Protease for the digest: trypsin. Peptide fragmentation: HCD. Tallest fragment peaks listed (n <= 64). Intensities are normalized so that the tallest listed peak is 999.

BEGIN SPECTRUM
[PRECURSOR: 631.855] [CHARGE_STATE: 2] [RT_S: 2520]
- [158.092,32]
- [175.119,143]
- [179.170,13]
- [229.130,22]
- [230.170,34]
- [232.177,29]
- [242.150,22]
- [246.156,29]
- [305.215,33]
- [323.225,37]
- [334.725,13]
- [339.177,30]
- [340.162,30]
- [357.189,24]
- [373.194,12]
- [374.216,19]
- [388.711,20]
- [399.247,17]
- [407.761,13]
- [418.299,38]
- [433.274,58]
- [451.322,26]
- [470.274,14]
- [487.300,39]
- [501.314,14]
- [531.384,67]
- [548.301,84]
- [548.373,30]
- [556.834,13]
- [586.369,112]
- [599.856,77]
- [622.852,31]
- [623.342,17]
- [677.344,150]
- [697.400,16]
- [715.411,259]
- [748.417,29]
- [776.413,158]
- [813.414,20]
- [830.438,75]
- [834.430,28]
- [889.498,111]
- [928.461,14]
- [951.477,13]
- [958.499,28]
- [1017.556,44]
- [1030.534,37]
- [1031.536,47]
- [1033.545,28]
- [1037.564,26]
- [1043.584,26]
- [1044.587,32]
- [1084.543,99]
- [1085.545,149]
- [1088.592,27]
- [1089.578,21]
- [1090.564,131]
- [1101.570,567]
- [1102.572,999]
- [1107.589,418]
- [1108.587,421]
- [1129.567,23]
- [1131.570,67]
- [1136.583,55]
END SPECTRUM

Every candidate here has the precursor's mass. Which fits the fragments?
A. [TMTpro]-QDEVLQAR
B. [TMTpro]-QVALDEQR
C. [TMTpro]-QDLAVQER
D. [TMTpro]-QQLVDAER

Result: A, [TMTpro]-QDEVLQAR. How many b and y ions match? 14 for A, 4 for B, 6 for C and 4 for D.

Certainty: almost certain, 99%
Fragment matches: 158.092 [y1-NH3+], 175.119 [y1+], 229.130 [y2-NH3+], 246.156 [y2+], 305.215 [tag ion], 357.189 [y3-NH3+], 374.216 [y3+], 433.274 [b1+], 470.274 [y4-NH3+], 487.300 [y4+], 548.301 [b2+], 586.369 [y5+], 622.852 [precursor-H2O++], 623.342 [precursor-NH3++], 677.344 [b3+], 697.400 [y6-H2O+], 715.411 [y6+], 748.417 [a4+], 776.413 [b4+], 813.414 [y7-NH3+], 830.438 [y7+], 889.498 [b5+], 1017.556 [b6+], 1088.592 [b7+]